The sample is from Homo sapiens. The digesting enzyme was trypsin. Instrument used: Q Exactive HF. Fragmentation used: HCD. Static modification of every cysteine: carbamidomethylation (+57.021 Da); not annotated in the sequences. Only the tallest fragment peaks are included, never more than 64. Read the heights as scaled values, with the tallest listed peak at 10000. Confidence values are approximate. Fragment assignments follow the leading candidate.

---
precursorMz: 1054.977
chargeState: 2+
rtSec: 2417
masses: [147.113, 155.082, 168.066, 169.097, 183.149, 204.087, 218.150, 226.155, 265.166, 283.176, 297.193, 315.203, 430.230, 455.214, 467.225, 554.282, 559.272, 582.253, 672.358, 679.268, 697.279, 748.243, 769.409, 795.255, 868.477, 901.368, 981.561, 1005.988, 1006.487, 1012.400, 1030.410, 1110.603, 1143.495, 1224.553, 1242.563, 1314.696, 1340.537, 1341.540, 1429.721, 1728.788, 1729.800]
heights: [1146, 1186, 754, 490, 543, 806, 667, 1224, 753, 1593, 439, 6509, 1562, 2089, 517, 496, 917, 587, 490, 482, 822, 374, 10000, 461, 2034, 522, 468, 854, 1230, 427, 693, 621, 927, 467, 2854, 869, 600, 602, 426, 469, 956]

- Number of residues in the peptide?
  The peptide has 19 residues.

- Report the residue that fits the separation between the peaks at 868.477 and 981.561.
  The separation is 113.084, consistent with leucine or isoleucine (L/I) at residue mass 113.084.

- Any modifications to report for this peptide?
  Yes, this peptide has phosphorylation on S4.

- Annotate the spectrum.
  y1+ (147.113); y2+ (218.150); y3+ (315.203); y4+ (430.230); y5+ (559.272); y6+ (672.358); y7+ (769.409); y8+ (868.477); y9+ (981.561); y10+ (1110.603); y12+ (1314.696); y13+ (1429.721); b2+ (155.082); b3+ (283.176); b7+ (795.255); b12+ (1340.537); y3-H2O+ (297.193); y16-H3PO4+ (1728.788); b3-H2O+ (265.166); b5-H3PO4+ (467.225); b6-H3PO4+ (582.253); b7-H3PO4+ (697.279); b9-H3PO4+ (901.368); b10-H3PO4+ (1030.410); b11-H3PO4+ (1143.495); b12-H3PO4+ (1242.563); precursor-H3PO4++ (1005.988); internal PA (169.097); internal PK (226.155); internal PIED (455.214); precursor-H3PO4++ isotope (1006.487); b12+ isotope (1341.540); y16-H3PO4+ isotope (1729.800)

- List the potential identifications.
  GPKS[+79.9663]DDDGFEIVPIEDPAK (almost certain, 99%)

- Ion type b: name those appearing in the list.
  b2, b3, b7 and b12.